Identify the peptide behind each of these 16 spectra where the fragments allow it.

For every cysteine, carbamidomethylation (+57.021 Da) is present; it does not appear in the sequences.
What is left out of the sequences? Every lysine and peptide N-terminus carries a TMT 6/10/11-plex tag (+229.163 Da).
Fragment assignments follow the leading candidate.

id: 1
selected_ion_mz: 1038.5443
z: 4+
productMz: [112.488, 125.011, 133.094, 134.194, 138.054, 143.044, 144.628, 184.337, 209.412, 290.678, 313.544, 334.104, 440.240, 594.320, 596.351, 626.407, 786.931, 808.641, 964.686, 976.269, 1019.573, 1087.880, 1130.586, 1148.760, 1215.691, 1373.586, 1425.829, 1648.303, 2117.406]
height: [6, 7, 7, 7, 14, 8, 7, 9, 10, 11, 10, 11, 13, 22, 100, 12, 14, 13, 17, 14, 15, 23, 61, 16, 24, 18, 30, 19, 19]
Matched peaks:
ion	m/z
y5	596.351
y8 +FLY	1019.573
y10 +PV	1215.691
y12 +PL	1425.829
b4	626.407
b9	1130.586
internal SMD	334.104
Likeliest peptide: TVPVSSNDTPPSALQEAAPLTSSMDPLPVFLYPPVQR, 60% or anything else, 40%

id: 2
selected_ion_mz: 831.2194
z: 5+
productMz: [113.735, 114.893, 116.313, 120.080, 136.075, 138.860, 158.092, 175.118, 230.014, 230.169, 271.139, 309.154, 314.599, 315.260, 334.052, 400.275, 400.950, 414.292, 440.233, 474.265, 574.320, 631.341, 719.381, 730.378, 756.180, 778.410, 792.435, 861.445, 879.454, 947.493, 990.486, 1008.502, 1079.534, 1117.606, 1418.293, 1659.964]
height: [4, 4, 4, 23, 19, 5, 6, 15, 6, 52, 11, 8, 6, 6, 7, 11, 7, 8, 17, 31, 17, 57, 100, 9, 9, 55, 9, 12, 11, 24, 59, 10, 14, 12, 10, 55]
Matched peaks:
ion	m/z
y1 +R	175.118
y6	719.381
y8 +VE	947.493
y10 +GL	1117.606
b2 +AL	414.292
b3 +C	574.320
b4 +G	631.341
b5 +F	778.410
b6 +T	879.454
b7 +E	1008.502
b8 +A	1079.534
y1-NH3	158.092
b6-H2O	861.445
b7-H2O	990.486
internal AAQ	271.139
imm(F)	120.080
imm(Y)	136.075
intact tag	230.169
Likeliest peptide: ALCGFTEAAAQAAYLVGVSDPNSQAGQQGLVEPTQFAR, 90%
Share of listed intensity explained: 71%
Residues whose order the peaks leave open: A1-L2, A9-Q28, G29-L30, V31-E32, P33-A37

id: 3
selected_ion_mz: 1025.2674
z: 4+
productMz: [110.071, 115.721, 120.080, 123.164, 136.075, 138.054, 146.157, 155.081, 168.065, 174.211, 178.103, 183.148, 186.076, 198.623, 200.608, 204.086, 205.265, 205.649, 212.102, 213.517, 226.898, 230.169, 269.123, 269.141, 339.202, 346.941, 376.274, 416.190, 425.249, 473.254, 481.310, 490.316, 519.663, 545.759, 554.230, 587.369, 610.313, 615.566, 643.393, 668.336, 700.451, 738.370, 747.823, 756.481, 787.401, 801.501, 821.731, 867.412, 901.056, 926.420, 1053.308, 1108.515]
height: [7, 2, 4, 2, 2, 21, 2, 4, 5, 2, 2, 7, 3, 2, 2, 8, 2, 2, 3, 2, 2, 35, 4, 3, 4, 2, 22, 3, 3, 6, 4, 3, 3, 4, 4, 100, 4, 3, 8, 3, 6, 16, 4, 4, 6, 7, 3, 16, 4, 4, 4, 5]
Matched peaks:
ion	m/z
y1 +K	376.274
y2 +N	490.316
y3 +P	587.369
y4 +L	700.451
y5 +T	801.501
b2 +QD	473.254
b3 +H	610.313
b4 +Q	738.370
b5 +E	867.412
b8 +GPS	1108.515
b11 2+ +PEC	747.823
b8-H2O 2+	545.759
internal GP	155.081
internal PN	212.102
internal PLQ	339.202
imm(H)	110.071
intact tag	230.169
Likeliest peptide: QDHQEGPSPECLGGEEDELPGLGGAPLQGLTLPNK, 90%
Share of listed intensity explained: 65%
Residues whose order the peaks leave open: Q1-D2, G6-S8, P9-C11, L12-L30

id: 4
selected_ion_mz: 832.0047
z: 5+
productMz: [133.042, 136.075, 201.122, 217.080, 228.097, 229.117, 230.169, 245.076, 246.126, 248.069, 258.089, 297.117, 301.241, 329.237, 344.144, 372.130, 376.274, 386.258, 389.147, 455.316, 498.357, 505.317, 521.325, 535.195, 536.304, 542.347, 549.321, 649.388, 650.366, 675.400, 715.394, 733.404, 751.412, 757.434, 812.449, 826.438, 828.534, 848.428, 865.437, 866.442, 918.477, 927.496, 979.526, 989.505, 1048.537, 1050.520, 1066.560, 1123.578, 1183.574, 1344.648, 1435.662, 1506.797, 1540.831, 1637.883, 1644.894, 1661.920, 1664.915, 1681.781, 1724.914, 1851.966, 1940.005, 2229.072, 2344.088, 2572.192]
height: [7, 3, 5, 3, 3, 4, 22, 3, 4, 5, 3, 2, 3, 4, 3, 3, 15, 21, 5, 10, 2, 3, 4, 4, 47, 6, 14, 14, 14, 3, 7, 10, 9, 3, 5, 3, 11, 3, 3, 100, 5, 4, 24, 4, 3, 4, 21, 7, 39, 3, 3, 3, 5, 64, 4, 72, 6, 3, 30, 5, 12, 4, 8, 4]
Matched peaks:
ion	m/z
y1 +K	376.274
y2 +C	536.304
y3 +I	649.388
y4 +Y	812.449
y7 +PCN	1183.574
y8 +K	1540.831
y9 +P	1637.883
y10 +S	1724.914
y12 +SQ	1940.005
y13 2+ +C	1050.520
y14 +E	2229.072
y15 +D	2344.088
y17 +DL	2572.192
b1 +V	329.237
b2 +G	386.258
b3 +Y	549.321
b4 +T	650.366
b5 +T	751.412
b6 +D	866.442
b7 +I	979.526
b8 +S	1066.560
b9 +G	1123.578
y11-NH3 2+	918.477
b5-H2O	733.404
b6-H2O	848.428
b8-H2O	1048.537
b14-H2O	1681.781
a1	301.241
a3	521.325
internal IS	201.122
internal TD	217.080
internal DI	229.117
internal DE	245.076
internal SC	248.069
internal PC	258.089
internal DLD	344.144
internal PCN	372.130
internal CID	389.147
internal PK	455.316
internal PCNY	535.195
internal SPK	542.347
internal PKPCN	826.438
internal PKPCNY	989.505
imm(C(cam))	133.042
imm(Y)	136.075
intact tag	230.169
Likeliest peptide: VGYTTDISGTSCIDLDECSQSPKPCNYICK, 99%
Share of listed intensity explained: 81%
Residues whose order the peaks leave open: T10-I13, D14-L15, S19-Q20, P24-N26

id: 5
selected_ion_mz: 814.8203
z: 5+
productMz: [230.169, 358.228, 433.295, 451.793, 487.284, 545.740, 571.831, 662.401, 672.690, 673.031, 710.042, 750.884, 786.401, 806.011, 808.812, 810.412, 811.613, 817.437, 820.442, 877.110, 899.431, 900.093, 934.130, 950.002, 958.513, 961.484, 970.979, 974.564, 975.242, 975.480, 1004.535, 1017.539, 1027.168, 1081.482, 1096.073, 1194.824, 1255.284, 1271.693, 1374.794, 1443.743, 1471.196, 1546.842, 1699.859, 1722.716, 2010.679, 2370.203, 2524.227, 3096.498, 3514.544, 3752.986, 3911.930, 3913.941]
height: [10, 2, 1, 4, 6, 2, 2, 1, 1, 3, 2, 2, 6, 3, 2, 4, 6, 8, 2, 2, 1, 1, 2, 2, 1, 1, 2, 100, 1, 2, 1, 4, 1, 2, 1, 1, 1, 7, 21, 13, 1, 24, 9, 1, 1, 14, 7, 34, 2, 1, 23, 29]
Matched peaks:
ion	m/z
y2 +GK	433.295
y4 +TQ	662.401
y7 +PEE	1017.539
y8 +K	1374.794
y10 +GD	1546.842
y14 3+	672.690
y25	3096.498
b1 +Q	358.228
b5	974.564
b7 2+ +PA	571.831
b8 +E	1271.693
b10 +GD	1443.743
b11 2+ +G	750.884
b12 2+ +A	786.401
b13 +Q	1699.859
b20	2524.227
b22 3+ +GD	899.431
intact tag	230.169
Likeliest peptide: QGSKDPAEGDGAQPEETPRDGDKPEETQGK, 90%
Share of listed intensity explained: 65%
Residues whose order the peaks leave open: G2-D5, P6-A7, G9-D10, P14-E16, T17-D20, G21-D22, P24-E26, T27-Q28, G29-K30

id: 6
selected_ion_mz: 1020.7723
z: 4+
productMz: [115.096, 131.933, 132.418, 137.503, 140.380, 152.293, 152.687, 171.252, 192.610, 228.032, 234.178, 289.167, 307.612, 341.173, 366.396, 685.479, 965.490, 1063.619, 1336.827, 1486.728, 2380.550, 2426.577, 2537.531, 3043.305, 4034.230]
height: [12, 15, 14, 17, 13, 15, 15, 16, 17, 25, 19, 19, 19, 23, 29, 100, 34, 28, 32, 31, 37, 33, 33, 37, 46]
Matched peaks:
ion	m/z
y4	685.479
b6	965.490
Likeliest peptide: NFFEPTLLCNVTQDMLCTHEETFGPLAPVIK, 60% or anything else, 40%

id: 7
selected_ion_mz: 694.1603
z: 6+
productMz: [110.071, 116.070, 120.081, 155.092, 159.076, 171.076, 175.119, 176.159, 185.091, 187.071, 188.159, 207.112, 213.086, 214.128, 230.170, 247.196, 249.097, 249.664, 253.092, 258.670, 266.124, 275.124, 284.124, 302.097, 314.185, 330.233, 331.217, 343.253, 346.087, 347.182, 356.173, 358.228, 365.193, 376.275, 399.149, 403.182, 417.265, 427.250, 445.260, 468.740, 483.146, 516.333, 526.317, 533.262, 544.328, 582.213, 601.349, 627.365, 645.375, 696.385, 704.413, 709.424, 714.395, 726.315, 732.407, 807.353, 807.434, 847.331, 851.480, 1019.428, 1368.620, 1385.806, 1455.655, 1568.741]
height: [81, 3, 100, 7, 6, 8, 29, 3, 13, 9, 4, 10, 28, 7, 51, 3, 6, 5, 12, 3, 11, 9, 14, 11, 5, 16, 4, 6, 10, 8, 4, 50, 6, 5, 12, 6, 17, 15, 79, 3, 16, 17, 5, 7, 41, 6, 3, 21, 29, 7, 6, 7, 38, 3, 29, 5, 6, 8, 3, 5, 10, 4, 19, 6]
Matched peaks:
ion	m/z
y1 +R	175.119
y4 +CKD	807.434
y5 2+ +E	468.740
y6 2+ +E	533.262
y9 +SSE	1368.620
y10 +S	1455.655
y11 +L	1568.741
b1 +Q	358.228
b2 +S	445.260
b3 +V	544.328
b4 +T	645.375
b5 +S	732.407
b2-H2O	427.250
b3-H2O	526.317
b4-H2O	627.365
b5-H2O	714.395
a1	330.233
a2	417.265
a3	516.333
a5	704.413
internal DA-CO	159.076
internal PD-CO	185.091
internal DA	187.071
internal PD	213.086
internal HD	253.092
internal HQ	266.124
internal HH	275.124
internal PDA	284.124
internal DAD	302.097
internal DDD	346.087
internal AFH	356.173
internal HQV	365.193
internal PDAD	399.149
internal HHQ	403.182
internal HDDD	483.146
imm(H)	110.071
imm(F)	120.081
intact tag	230.170
Likeliest peptide: QSVTSFPDADAFHHQVHDDDLLSSSEEECKDR, 90%
Share of listed intensity explained: 86%
Residues whose order the peaks leave open: F6-L21, S24-E26, C29-D31

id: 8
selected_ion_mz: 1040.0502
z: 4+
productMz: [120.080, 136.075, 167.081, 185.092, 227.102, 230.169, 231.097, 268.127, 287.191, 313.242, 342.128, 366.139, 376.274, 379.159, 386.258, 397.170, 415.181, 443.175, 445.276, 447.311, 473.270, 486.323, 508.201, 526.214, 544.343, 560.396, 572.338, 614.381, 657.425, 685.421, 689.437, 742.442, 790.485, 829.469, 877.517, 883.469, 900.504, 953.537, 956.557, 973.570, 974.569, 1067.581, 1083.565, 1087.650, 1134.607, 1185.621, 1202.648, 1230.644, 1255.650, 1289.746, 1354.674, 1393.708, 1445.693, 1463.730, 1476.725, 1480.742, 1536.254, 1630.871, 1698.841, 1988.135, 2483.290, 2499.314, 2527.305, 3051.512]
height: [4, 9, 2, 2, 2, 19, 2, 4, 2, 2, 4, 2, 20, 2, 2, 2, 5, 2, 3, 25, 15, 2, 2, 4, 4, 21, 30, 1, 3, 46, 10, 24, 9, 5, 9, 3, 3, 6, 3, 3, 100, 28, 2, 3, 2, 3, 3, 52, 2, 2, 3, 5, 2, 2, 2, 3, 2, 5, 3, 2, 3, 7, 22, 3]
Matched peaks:
ion	m/z
y1 +K	376.274
y2 +A	447.311
y3 +L	560.396
y4 +E	689.437
y5 +T	790.485
y6 +S	877.517
y7 +P	974.569
y8 +I	1087.650
y10 +TT	1289.746
y13 +PED	1630.871
y14 +K	1988.135
b1 +G	287.191
b2 +W	473.270
b3 +V	572.338
b4 +L	685.421
b5 +G	742.442
b7 +PN	953.537
b8 +N	1067.581
b9 +Y	1230.644
b10 +Y	1393.708
b11 +S	1480.742
b13 +FA	1698.841
b18	2527.305
y7-H2O	956.557
b18-NH3 2+	1255.650
b22-NH3 2+	1476.725
a2	445.276
a3	544.343
a4	657.425
a9	1202.648
a18	2499.314
internal PS-H2O	167.081
internal PS	185.092
internal PE	227.102
internal TE	231.097
internal PED	342.128
internal PSTE	415.181
internal PEDT	443.175
internal QK	486.323
internal QQK	614.381
imm(F)	120.080
imm(Y)	136.075
intact tag	230.169
Likeliest peptide: GWVLGPNNYYSFASQQQKPEDTTIPSTELAK, 99%
Share of listed intensity explained: 91%
Residues whose order the peaks leave open: P6-N7, F12-A13, S14-Q17, P19-D21

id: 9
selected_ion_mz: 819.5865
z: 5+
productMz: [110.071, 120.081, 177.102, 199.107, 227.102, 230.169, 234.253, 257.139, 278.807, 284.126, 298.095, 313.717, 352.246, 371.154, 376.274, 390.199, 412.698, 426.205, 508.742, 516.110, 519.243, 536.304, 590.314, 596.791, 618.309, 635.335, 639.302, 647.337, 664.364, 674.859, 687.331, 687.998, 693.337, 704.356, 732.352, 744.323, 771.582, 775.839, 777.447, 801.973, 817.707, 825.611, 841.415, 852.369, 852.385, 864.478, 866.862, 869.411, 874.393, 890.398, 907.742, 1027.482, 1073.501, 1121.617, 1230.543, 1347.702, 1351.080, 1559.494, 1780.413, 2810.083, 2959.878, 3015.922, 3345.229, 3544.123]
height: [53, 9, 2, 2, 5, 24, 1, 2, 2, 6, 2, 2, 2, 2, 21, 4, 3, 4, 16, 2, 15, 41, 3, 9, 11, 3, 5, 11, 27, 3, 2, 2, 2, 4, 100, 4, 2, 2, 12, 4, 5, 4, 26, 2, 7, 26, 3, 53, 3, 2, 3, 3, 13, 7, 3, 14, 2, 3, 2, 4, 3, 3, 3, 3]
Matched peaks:
ion	m/z
y1 +K	376.274
y2 +C	536.304
y3 +Q	664.364
y4 +L	777.447
y5 +S	864.478
y8 +GSL	1121.617
y10 +PE	1347.702
b1 +C	390.199
b2 +E	519.243
b3 +V	618.309
b4 +N	732.352
b5 +H	869.411
b6 2+ +F	508.742
b7 +G	1073.501
b9 2+ +FG	639.302
b14 3+	693.337
y3-NH3	647.337
b5-NH3	852.385
b5-H2O 2+	426.205
a3	590.314
a4	704.356
a5	841.415
internal PE-CO	199.107
internal PE	227.102
internal CH	298.095
internal PEGS	371.154
imm(H)	110.071
imm(F)	120.081
intact tag	230.169
Likeliest peptide: CEVNHFGFGPEGCKPCDCHPEGSLSLQCK, 99%
Share of listed intensity explained: 83%
Residues whose order the peaks leave open: F8-G9, P10-K14, P15-H19, P20-E21, G22-L24

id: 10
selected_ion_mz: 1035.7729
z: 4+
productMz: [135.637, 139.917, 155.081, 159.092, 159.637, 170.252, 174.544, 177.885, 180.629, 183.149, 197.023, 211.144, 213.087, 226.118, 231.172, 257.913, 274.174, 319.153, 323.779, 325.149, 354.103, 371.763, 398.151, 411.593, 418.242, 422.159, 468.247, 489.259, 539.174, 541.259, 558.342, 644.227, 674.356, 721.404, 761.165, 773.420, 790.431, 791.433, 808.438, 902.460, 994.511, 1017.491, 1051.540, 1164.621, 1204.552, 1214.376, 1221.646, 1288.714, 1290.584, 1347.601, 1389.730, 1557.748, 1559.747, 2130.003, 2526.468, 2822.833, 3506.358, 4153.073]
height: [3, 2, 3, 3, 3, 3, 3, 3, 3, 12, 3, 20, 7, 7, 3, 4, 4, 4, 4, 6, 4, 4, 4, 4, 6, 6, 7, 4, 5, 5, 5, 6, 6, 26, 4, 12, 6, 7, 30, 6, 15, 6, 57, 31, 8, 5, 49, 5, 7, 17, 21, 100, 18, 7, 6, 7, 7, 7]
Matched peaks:
ion	m/z
y4	418.242
y6 +QQ	674.356
y7 +V	773.420
y8 +E	902.460
y9 +D	1017.491
y12 +SGE	1290.584
y13 +G	1347.601
y15 +PI	1557.748
b4	558.342
b5 +Y	721.404
b6 +S	808.438
b7 +W	994.511
b8 +G	1051.540
b9 +L	1164.621
b10 +G	1221.646
b12 +PA	1389.730
b6-H2O	790.431
internal GP	155.081
internal PL-CO	183.149
internal PL	211.144
internal PD	213.087
internal GPA	226.118
internal PIGSGE	541.259
imm(W)	159.092
Likeliest peptide: TLGGYSWGLGPAPLLSPDPSSASAAPIGSGEDEVQQTAAR, 90%
Share of listed intensity explained: 73%
Residues whose order the peaks leave open: T1-G4, P11-A12, P13-A25, P26-I27, S29-E31, T37-R40

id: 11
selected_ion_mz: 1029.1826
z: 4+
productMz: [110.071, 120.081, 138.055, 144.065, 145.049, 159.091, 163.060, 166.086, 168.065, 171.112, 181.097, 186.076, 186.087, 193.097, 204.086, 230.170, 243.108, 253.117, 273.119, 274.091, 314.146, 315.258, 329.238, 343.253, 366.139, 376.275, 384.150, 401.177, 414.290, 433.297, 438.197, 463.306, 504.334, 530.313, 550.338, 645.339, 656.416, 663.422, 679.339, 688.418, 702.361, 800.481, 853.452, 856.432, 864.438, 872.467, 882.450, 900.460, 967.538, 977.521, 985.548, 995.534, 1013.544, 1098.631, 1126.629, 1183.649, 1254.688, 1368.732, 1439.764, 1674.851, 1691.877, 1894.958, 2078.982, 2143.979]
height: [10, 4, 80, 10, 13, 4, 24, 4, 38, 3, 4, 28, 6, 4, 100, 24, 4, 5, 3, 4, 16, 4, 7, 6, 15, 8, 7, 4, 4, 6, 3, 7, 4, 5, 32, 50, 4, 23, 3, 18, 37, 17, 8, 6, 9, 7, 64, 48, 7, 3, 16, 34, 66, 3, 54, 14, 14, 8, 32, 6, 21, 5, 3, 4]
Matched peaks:
ion	m/z
y1 +K	376.275
y2 +S	463.306
y3 +S	550.338
y4 +L	663.422
y5 +H	800.481
b1 +I	343.253
b2 +A	414.290
b4 +LE	656.416
a1	315.258
imm(H)	110.071
imm(W)	159.091
intact tag	230.170
Likeliest peptide: IALES[+79.9663]EGRPEEQM[+15.9949]ESDNCS[+79.9663]GGDDDWTHLSSK, 30% or IALES[+79.9663]EGRPEEQM[+15.9949]ES[+79.9663]DNCSGGDDDWTHLSSK, 30% or IALES[+79.9663]EGRPEEQM[+15.9949]ESDNCSGGDDDWT[+79.9663]HLSSK, 15% or IALESEGRPEEQM[+15.9949]ES[+79.9663]DNCS[+79.9663]GGDDDWTHLSSK, 5% or anything else, 20%

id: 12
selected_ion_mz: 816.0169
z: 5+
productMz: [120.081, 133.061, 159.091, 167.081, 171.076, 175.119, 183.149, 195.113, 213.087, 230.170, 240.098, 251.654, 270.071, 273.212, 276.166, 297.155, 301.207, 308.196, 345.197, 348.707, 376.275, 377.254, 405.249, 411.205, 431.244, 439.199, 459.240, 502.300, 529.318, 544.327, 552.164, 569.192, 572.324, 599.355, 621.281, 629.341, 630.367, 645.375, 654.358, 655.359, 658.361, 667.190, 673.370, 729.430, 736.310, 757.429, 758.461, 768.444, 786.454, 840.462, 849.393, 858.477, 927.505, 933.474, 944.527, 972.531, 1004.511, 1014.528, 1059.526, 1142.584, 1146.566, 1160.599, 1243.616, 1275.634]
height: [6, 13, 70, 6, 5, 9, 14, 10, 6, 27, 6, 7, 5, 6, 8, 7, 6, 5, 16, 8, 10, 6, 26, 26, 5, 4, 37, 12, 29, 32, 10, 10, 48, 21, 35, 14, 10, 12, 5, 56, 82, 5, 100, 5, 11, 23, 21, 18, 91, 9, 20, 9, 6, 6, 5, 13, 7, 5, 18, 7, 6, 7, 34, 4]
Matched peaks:
ion	m/z
y1 +R	175.119
y2 +T	276.166
y5 +SEE	621.281
y6 +D	736.310
y7 +L	849.393
y9 +PI	1059.526
y10 +S	1146.566
y11 +P	1243.616
b1 +A	301.207
b3 +LD	529.318
b4 +E	658.361
b5 +V	757.429
b6 +T	858.477
b9 +SSQ	1160.599
b6-H2O	840.462
b7-H2O	927.505
b8-H2O	1014.528
b9-H2O	1142.584
a1	273.212
a4	630.367
a5	729.430
internal PAQ	297.155
internal PPL	308.196
internal PPPL	405.249
internal PPPLP	502.300
internal PPPLPP	599.355
intact tag	230.170
Likeliest peptide: ALDEVTSSQPPPLPPPPPPAQETQEPSPILDSEETR, 90%
Share of listed intensity explained: 38%
Residues whose order the peaks leave open: L2-D3, S7-Q9, P10-E25, P28-I29, S32-E34

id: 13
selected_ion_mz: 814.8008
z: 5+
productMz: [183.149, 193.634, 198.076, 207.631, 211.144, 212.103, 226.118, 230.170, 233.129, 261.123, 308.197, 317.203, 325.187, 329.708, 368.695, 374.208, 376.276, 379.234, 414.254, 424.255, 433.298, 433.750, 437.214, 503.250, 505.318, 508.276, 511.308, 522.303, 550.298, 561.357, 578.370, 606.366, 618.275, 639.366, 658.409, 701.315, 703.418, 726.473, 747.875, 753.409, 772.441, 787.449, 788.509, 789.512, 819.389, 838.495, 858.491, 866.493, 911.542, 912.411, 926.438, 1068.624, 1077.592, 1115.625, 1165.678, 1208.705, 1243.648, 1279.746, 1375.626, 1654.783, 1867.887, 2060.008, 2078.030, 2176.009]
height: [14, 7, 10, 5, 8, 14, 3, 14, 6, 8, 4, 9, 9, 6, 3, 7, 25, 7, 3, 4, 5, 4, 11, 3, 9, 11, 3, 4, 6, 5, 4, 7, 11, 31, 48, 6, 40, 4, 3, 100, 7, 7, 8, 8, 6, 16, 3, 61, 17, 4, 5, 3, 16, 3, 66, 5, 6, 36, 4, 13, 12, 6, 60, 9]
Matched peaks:
ion	m/z
y1 +K	376.276
y2 +E	505.318
y3 +T	606.366
y4 +P	703.418
y17	2176.009
b1 +S	317.203
b2 +P	414.254
b3 +P	511.308
b4 +Q	639.366
b5 +N	753.409
b6 +I	866.493
b8 +PN	1077.592
y5-H3PO4	772.441
y9-H3PO4	1243.648
y12-H3PO4 2+	747.875
y13-H3PO4	1654.783
y15-H3PO4	1867.887
y17-H3PO4	2078.030
a6	838.495
internal IP-CO	183.149
internal IP	211.144
internal PN	212.103
internal PQ	226.118
internal PY-CO	233.129
internal PY	261.123
internal NIP	325.187
internal PYL	374.208
internal VPIN	424.255
internal PPQN	437.214
internal PYLE	503.250
internal PPQNI	550.298
internal PYLED	618.275
intact tag	230.170
Likeliest peptide: SPPQNIPNPYLEDTVPINVCGGHSQQQS[+79.9663]PTEK, 98%
Share of listed intensity explained: 63%
Residues whose order the peaks leave open: P7-N8, P9-V15, P16-S28

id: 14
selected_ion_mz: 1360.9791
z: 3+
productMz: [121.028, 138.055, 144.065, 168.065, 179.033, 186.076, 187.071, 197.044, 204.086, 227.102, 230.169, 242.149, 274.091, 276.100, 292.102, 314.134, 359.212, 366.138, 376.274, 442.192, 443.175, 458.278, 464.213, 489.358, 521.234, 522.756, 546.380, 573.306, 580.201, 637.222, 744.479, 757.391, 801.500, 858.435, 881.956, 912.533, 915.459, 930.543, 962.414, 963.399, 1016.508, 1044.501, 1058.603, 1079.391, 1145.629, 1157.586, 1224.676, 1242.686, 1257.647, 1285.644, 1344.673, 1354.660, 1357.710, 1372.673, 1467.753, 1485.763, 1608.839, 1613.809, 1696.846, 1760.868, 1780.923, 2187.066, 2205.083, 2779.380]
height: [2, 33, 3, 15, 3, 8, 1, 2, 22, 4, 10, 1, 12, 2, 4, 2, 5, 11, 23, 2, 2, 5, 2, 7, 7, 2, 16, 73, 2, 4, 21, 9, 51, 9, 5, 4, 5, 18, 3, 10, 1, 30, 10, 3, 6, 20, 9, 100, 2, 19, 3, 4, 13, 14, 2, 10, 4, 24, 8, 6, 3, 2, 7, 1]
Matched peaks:
ion	m/z
y1 +K	376.274
y2 +L	489.358
y3 +G	546.380
y5 +PT	744.479
y6 +G	801.500
y7 +E	930.543
y8 +Q	1058.603
y9 +S	1145.629
y10 +P	1242.686
y11 +D	1357.710
b1 +E	359.212
b2 +V	458.278
b3 +D	573.306
b5 +PS	757.391
b6 +T	858.435
b7 +G	915.459
b8 +E	1044.501
b9 +L	1157.586
b10 +Q	1285.644
b11 +S	1372.673
b12 +L	1485.763
b13 +Q	1613.809
y7-H2O	912.533
y10-H2O	1224.676
y16-H3PO4	1780.923
b11-H2O	1354.660
b12-H2O	1467.753
b14-CH4SO	1696.846
a8	1016.508
a10	1257.647
a11	1344.673
internal GE	187.071
internal PE	227.102
internal LQ	242.149
internal QM[+15.9949]	276.100
internal PES	314.134
internal PSQE	442.192
internal PESE	443.175
internal PS[+79.9663]SLD	580.201
intact tag	230.169
Likeliest peptide: EVDPSTGELQSLQM[+15.9949]PESEGPS[+79.9663]SLDPSQEGPTGLK, 45% or EVDPSTGELQSLQM[+15.9949]PESEGPSS[+79.9663]LDPSQEGPTGLK, 35% or EVDPSTGELQSLQM[+15.9949]PES[+79.9663]EGPSSLDPSQEGPTGLK, 20%

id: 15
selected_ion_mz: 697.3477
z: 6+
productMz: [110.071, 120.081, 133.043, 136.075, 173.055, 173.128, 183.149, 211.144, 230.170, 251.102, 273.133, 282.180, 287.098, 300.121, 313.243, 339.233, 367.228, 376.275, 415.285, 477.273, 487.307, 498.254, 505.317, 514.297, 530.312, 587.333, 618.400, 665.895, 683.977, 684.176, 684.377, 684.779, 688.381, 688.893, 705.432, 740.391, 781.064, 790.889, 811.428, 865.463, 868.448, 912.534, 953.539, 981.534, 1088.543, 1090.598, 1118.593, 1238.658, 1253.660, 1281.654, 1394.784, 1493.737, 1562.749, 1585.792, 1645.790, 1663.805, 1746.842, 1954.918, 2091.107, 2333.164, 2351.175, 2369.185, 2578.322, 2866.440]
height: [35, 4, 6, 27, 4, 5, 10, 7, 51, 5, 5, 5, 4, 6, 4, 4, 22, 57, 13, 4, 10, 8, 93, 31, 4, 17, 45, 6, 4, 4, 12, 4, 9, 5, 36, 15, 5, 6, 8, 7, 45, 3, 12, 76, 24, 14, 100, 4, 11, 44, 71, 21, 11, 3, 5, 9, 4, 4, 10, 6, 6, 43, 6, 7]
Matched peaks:
ion	m/z
y1 +K	376.275
y2 +E	505.317
y3 +L	618.400
y4 +S	705.432
y5 +C	865.463
b1 +H	367.228
b2 +F	514.297
b4 +PE	740.391
b5 +A	811.428
b6 +G	868.448
b7 +I	981.534
b8 +H	1118.593
b9 +Y	1281.654
b11 +PD	1493.737
b12 2+ +S	790.889
b16	1954.918
b18 +GK	2369.185
b23	2866.440
y2-H2O	487.307
b12-H2O	1562.749
b13-H2O	1663.805
b18-H2O	2351.175
a1	339.233
a7	953.539
a8	1090.598
a9	1253.660
internal GD	173.055
internal PL-CO	183.149
internal PL	211.144
internal PLA	282.180
internal PDS	300.121
internal GK	415.285
internal PLATD	498.254
internal DGK	530.312
internal GDGK	587.333
imm(H)	110.071
imm(F)	120.081
imm(C(cam))	133.043
imm(Y)	136.075
intact tag	230.170
Likeliest peptide: HFPEAGIHYPDSTTGDGKPLATDYNGNCSLEK, 99%
Share of listed intensity explained: 82%
Residues whose order the peaks leave open: P3-E4, P10-D11, T13-D16, G17-K18, P19-D23, Y24-N27

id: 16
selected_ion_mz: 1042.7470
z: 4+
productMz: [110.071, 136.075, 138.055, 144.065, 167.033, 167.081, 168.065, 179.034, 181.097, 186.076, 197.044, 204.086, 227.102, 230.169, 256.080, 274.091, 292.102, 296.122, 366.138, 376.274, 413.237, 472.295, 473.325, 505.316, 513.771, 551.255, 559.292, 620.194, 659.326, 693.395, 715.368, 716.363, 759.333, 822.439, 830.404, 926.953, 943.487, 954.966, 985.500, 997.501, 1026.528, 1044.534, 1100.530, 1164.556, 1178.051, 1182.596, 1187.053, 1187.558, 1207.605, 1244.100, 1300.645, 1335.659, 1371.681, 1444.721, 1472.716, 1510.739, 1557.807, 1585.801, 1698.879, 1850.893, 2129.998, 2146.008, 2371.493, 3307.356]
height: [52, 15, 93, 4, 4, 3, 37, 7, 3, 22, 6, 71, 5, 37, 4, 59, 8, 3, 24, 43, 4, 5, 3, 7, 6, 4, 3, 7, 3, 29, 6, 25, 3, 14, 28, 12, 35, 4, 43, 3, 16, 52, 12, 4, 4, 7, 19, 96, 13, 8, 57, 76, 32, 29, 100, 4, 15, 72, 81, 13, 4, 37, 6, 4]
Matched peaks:
ion	m/z
y1 +K	376.274
y2 +E	505.316
y4 +TS	693.395
y5 +E	822.439
y6 +Y	985.500
y7 +D	1100.530
y8 +S	1187.558
y9 +L	1300.645
y10 +A	1371.681
y15	1850.893
b2 +IE	472.295
b4 +ED	716.363
b5 +N	830.404
b6 +L	943.487
b7 +T	1044.534
b8 +Y	1207.605
b9 +Q	1335.659
b10 +H	1472.716
b11 +L	1585.801
b12 +L	1698.879
y18-H3PO4	2146.008
b7-H2O	1026.528
b15-H3PO4 2+	997.501
a10	1444.721
a11	1557.807
internal PE	227.102
internal PSASHA	551.255
internal PES[+79.9663]PE	620.194
imm(H)	110.071
imm(Y)	136.075
intact tag	230.169
Likeliest peptide: IEEDNLTYQHLLPES[+79.9663]PEPSASHALSDYETSEK, 98%
Share of listed intensity explained: 70%
Residues whose order the peaks leave open: I1-E2, E3-D4, P13-E17, P18-H22, T29-S30

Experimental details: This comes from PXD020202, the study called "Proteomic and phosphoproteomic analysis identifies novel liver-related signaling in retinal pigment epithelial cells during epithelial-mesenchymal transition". Species: Homo sapiens. The study examines early signaling and protein abundance changes during epithelial-mesenchymal transition of human induced pluripotent stem cell-derived retinal pigment epithelium monolayers. EMT was induced by enzymatic dissociation or by co-treatment with TGF-beta and TNF-alpha, and the proteome and phosphoproteome were measured at 1 hour and 12 hours. Ten samples were multiplexed with TMT 10-plex. Cleavage enzyme: trypsin. Spectra were acquired on Q Exactive. Processing: isotope clusters collapsed and converted to charge 1; other peaks left as measured.